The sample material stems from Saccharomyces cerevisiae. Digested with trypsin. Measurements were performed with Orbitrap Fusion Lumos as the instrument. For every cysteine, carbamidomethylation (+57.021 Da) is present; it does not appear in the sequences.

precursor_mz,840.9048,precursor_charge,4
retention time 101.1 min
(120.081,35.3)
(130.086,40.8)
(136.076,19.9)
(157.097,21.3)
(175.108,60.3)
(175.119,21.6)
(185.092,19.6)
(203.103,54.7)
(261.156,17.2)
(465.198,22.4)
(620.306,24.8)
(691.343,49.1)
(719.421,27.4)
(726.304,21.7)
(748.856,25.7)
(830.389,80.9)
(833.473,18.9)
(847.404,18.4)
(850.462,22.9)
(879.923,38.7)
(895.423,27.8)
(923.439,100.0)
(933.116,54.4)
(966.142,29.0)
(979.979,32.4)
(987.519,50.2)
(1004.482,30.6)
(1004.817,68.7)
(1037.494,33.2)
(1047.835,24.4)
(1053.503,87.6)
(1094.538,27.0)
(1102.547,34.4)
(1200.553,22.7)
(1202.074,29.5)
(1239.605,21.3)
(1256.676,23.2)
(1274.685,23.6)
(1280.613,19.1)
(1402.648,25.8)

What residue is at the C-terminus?
R = arginine.

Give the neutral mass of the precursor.
The calculation (m/z − 1.00728) × 4 returns 3359.590 Da.

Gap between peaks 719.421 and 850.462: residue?
The two peaks differ by 131.041; this matches methionine (M), residue mass 131.040.

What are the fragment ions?
* 175.119 = y1 +R
* 719.421 = y6
* 850.462 = y7 +M
* 987.519 = y8 +H
* 1102.547 = y9 +D
* 1239.605 = y10 +H
* 620.306 = y10++
* 691.343 = y12++ +AA
* 748.856 = y13++ +D
* 830.389 = y14++ +Y
* 879.923 = y15++ +V
* 923.439 = y16++ +S
* 979.979 = y17++ +I
* 1037.494 = y18++ +D
* 1202.074 = y21++ +SEL
* 847.404 = y22+++ +H
* 895.423 = y24+++ +GS
* 933.116 = y25+++ +L
* 966.142 = y26+++ +V
* 1004.482 = y27+++ +D
* 1053.503 = y28+++ +F
* 203.103 = b2 +TT
* 465.198 = b4 +FD
* 1402.648 = b13
* 185.092 = b2-H2O
* 175.108 = a2
* 120.081 = imm F
* 136.076 = imm Y
* 1004.817 = y27+++ isotope

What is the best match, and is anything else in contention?
TTFDVLGSHSELDISVYDAAHDHMFLGQVR
ID confidence: confident, 99%

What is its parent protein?
Serine/threonine-protein kinase SCH9 (SCH9, P11792), residues 332 to 361.

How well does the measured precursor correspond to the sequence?
Since the calculated m/z is 840.9043, the error works out to +0.6 ppm.

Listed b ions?
b2, b4 and b13.

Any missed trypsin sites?
The peptide contains none.